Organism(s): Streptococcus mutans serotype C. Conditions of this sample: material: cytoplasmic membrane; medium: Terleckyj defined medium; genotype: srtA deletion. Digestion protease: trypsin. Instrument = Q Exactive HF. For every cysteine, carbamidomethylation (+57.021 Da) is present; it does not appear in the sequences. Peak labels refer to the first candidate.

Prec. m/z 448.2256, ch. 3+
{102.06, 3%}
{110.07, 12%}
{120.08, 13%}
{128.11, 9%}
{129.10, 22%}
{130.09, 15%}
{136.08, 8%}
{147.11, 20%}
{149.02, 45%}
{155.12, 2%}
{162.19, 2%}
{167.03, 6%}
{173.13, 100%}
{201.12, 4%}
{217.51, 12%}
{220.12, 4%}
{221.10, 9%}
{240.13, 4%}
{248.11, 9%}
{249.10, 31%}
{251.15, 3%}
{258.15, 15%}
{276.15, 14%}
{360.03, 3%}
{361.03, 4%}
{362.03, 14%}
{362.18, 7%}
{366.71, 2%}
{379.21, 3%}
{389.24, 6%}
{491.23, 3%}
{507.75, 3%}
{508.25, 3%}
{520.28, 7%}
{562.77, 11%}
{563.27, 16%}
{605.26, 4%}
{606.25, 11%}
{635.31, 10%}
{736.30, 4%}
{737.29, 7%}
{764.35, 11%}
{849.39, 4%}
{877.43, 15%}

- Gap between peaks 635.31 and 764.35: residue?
  The observed gap, 129.04, agrees with the residue mass of glutamate (E), 129.04.

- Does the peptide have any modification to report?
  No reportable modification.

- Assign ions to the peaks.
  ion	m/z
y1 +K	147.11
y2 +E	276.15
y3 +L	389.24
y4 +M	520.28
y5 +D	635.31
y6 +E	764.35
y7 +L	877.43
y8++ +H	507.75
b2 +SI	201.12
y1-H2O	129.10
y1-NH3	130.09
y2-H2O	258.15
y9-H2O++	562.77
y9-NH3++	563.27
a2	173.13
internal HL	251.15
internal IQH	379.21
internal QHLE	508.25
imm E	102.06
imm H	110.07

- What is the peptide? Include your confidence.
  SIQHLEDMLEK
Chance of being right: 0.99

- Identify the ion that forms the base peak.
  m/z 173.13 is a2: the first 2 residues (SI), charge 1+, minus CO.

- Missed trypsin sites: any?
  No, none.